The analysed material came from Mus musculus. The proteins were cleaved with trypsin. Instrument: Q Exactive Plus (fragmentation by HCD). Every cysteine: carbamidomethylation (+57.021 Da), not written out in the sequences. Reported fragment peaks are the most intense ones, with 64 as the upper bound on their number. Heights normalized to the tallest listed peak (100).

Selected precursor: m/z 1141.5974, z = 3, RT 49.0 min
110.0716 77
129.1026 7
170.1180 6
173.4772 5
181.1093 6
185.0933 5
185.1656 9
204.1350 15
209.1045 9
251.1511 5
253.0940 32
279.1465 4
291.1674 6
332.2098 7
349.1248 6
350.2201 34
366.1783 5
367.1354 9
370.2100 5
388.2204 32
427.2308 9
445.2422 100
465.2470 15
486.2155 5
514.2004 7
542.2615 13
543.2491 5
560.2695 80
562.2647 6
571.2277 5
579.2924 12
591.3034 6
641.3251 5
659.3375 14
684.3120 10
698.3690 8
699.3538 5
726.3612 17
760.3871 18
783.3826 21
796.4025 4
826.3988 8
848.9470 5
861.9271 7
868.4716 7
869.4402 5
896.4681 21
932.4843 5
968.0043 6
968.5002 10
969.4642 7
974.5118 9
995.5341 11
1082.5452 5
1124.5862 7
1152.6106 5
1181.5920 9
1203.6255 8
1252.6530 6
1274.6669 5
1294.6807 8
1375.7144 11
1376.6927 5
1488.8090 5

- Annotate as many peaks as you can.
  204.1350 -> y2, 291.1674 -> y3, 388.2204 -> y4, 445.2422 -> y5, 560.2695 -> y6, 659.3375 -> y7, 760.3871 -> y8, 974.5118 -> y9, 1203.6255 -> y11, 1274.6669 -> y12, 1375.7144 -> y13, 1488.8090 -> y14, 848.9470 -> y16^2, 350.2201 -> b3, 465.2470 -> b4, 579.2924 -> b5, 726.3612 -> b6, 783.3826 -> b7, 896.4681 -> b8, 995.5341 -> b9, 1124.5862 -> b10, 1181.5920 -> b11, 591.3034 -> b11^2, 1294.6807 -> b12, 932.4843 -> b17^2, 968.0043 -> b18^2, 129.1026 -> y1-H2O, 370.2100 -> y4-H2O, 427.2308 -> y5-H2O, 542.2615 -> y6-H2O, 543.2491 -> y6-NH3, 641.3251 -> y7-H2O, 332.2098 -> b3-H2O, 562.2647 -> b5-NH3, 185.1656 -> a2, 698.3690 -> a6, 868.4716 -> a8, 181.1093 -> int(HA-CO), 185.0933 -> int(PS), 209.1045 -> int(HA), 251.1511 -> int(IH), 253.0940 -> int(HD), 366.1783 -> int(IHD), 367.1354 -> int(HDN), 110.0716 -> Imm-H, 968.5002 -> b18^2+i

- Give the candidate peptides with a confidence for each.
  VIHDNFGIVEGLMTTVHAITATQK[hydroxyisobutyryl]TVDGPSGK (very likely, 90%)

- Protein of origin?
  Glyceraldehyde-3-phosphate dehydrogenase (Gapdh, P16858), residues 161 to 192; the same sequence is also encoded elsewhere (other genes: 2).

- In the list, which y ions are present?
  y2, y3, y4, y5, y6, y7, y8, y9, y11, y12, y13, y14 and y16.